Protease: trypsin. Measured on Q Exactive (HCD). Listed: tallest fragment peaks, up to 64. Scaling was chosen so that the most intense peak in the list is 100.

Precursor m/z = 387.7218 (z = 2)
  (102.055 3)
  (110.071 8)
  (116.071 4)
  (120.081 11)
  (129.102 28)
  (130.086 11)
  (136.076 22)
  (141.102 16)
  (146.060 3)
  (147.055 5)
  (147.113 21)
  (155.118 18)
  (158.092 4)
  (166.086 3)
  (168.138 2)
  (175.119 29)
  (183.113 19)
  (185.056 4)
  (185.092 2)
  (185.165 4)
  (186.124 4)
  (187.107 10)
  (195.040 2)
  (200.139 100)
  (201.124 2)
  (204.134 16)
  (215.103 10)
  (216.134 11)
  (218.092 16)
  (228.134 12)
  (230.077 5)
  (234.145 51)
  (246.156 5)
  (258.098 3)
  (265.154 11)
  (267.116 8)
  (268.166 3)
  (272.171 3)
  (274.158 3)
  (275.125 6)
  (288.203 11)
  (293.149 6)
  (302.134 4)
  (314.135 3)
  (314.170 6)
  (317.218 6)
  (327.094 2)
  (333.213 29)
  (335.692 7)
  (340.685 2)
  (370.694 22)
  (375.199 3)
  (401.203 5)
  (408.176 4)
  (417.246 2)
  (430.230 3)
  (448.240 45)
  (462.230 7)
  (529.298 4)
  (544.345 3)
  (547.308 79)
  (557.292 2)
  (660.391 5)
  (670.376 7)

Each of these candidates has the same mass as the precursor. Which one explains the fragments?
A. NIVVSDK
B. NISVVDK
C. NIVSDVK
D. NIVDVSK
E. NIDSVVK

Answer: D
Per candidate, the matched b and y ions number 6 for A, 5 for B, 6 for C, 8 for D and 5 for E.

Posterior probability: 99%
Ions assigned:
- 129.102: y1-H2O
- 130.086: y1-NH3
- 147.113: y1
- 187.107: internal VS
- 200.139: a2
- 215.103: internal VD
- 216.134: y2-H2O
- 228.134: b2
- 234.145: y2
- 265.154: y5-H2O^2
- 274.158: y5^2
- 302.134: internal DVS
- 314.170: internal VDV
- 333.213: y3
- 401.203: internal VDVS
- 430.230: y4-H2O
- 448.240: y4
- 529.298: y5-H2O
- 547.308: y5
- 660.391: y6